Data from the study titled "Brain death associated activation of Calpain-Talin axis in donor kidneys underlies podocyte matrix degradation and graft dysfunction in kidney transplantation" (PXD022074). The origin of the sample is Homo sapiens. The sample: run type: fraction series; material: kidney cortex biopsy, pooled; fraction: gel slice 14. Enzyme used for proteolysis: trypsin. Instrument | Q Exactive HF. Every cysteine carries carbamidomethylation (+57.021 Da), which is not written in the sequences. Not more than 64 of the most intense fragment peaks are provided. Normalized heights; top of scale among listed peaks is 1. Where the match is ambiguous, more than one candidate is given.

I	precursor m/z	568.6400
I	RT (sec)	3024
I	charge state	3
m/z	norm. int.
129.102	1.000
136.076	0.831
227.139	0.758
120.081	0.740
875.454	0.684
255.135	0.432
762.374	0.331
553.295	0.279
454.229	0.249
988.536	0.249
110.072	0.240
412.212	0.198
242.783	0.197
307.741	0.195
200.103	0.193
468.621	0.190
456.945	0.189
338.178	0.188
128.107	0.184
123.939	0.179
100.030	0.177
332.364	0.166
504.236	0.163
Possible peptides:
1) [+26.0157]-VEAQVYILSKEEGGR (confidence 85%)
PTMs: an acetaldehyde adduct on the N-terminus | Precursor mass error: +5.4 ppm | Intensity explained: 52% | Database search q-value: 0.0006 | Taxon: Homo sapiens
Fragment annotation:
136.076 → imm(Y)
227.139 → a2
875.454 → y8
255.135 → b2
762.374 → y7
553.295 → b5
454.229 → b4
988.536 → y9
200.103 → internal AQ
338.178 → y6^2+